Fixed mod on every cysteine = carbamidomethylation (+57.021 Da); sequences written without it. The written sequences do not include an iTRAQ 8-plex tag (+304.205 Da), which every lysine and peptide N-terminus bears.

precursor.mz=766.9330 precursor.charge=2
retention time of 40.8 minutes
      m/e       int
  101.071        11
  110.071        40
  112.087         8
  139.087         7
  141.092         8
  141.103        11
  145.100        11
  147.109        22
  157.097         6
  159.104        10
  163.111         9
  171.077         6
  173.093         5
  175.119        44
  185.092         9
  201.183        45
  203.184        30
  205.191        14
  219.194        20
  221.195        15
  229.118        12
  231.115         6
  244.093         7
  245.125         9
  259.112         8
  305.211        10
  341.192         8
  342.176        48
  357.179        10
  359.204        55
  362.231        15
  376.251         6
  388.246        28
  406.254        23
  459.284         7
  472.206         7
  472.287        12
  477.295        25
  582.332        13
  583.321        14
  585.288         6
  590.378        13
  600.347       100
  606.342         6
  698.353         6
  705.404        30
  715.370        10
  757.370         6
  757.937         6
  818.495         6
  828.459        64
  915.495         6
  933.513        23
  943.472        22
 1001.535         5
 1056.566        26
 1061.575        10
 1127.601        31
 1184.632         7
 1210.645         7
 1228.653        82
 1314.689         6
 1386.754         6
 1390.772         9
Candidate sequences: {"TALDLDQIPSR": "confident"}
Modifications: only the fixed ones | Elemental formula: C59[13C]7H113N18[15N]O22 | Calculated mass: 1531.8513 Da | Precursor error: +0.1 ppm | Share of listed intensity explained: 59% | Source protein: Leucine-rich PPR motif-containing protein, mitochondrial (LRPPRC, A0A452FEX5) | Position in protein: 1126-1136 | Taxon: Capra hircus
Peak annotations: 101.07 (imm Q) | 112.09 (imm R-NH3) | 157.10 (PS-CO internal) | 175.12 (y1+) | 185.09 (PS internal) | 229.12 (LD internal) | 244.09 (DQ internal) | 245.13 (y2-NH3+) | 305.21 (whole tag) | 341.19 (y3-H2O+) | 342.18 (y3-NH3+) | 359.20 (y3+) | 406.25 (b1+) | 459.28 (b2-H2O+) | 472.21 (DLDQ internal) | 472.29 (y4+) | 477.30 (b2+) | 582.33 (y5-H2O+) | 583.32 (y5-NH3+) | 590.38 (b3+) | 600.35 (y5+) | 698.35 (y6-NH3+) | 705.40 (b4+) | 715.37 (y6+) | 757.94 (parent-H2O++) | 818.50 (b5+) | 828.46 (y7+) | 915.50 (b6-H2O+) | 933.51 (b6+) | 943.47 (y8+) | 1056.57 (y9+) | 1061.58 (b7+) | 1127.60 (y10+)

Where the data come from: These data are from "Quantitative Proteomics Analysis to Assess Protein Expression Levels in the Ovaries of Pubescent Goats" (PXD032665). Biological source: Capra hircus. Recorded for this sample: strain: Anhui white goat; material: ovary; itraq mix: prepubertal and pubertal ovaries. Proteolysis was carried out with trypsin. Acquisition instrument: Q Exactive HF.